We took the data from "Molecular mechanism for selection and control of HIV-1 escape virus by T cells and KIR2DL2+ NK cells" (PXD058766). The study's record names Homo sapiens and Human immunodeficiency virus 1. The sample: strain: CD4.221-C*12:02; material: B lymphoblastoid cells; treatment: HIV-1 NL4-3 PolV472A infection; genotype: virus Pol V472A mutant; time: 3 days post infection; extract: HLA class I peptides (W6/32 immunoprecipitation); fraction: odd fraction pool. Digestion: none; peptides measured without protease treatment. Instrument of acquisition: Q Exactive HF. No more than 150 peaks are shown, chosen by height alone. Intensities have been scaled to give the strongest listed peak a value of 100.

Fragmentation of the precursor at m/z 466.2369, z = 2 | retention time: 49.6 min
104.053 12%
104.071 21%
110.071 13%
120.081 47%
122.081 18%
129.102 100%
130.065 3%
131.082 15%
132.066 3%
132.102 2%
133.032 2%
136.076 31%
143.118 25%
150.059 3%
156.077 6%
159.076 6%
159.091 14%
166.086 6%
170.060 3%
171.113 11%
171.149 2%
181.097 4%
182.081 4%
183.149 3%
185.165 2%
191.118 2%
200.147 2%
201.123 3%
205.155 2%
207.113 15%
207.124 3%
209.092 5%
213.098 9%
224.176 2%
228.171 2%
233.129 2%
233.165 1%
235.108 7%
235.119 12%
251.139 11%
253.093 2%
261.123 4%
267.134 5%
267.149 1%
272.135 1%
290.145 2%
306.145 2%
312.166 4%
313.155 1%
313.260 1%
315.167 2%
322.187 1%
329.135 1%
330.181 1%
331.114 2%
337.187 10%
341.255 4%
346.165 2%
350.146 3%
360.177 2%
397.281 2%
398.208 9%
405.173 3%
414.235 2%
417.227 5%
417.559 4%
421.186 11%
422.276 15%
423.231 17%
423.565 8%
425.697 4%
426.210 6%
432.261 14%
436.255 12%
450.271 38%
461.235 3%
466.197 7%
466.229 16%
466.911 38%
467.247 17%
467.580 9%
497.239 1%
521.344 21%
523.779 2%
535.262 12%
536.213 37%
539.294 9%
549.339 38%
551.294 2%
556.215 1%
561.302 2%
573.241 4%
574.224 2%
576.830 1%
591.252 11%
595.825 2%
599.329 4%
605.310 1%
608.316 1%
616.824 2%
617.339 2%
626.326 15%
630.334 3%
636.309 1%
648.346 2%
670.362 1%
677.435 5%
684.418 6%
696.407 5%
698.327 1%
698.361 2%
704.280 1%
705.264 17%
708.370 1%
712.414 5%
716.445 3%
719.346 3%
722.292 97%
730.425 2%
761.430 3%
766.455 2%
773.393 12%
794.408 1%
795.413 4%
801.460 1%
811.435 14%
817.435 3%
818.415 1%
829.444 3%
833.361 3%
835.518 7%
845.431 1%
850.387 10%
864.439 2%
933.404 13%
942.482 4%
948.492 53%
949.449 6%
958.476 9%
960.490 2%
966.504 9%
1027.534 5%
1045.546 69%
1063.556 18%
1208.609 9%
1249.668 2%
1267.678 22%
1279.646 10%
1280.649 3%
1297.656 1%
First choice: SAFSINVGH [probable]
Modifications: none; Calculated monoisotopic mass: 930.4559 Da; Mass error: +3.6 ppm; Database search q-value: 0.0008; Protein match: Zinc finger protein 281 (ZNF281, Q9Y2X9); Protein positions: 551-559; Order not shown by the fragments: S1-A2
Fragment assignments:
110.071,imm H
120.081,imm F
131.082,a2
156.077,y1
159.076,b2
213.098,y2
306.145,b3
312.166,y3
426.210,y4
539.294,y5
608.316,y6-H2O
626.326,y6
773.393,y7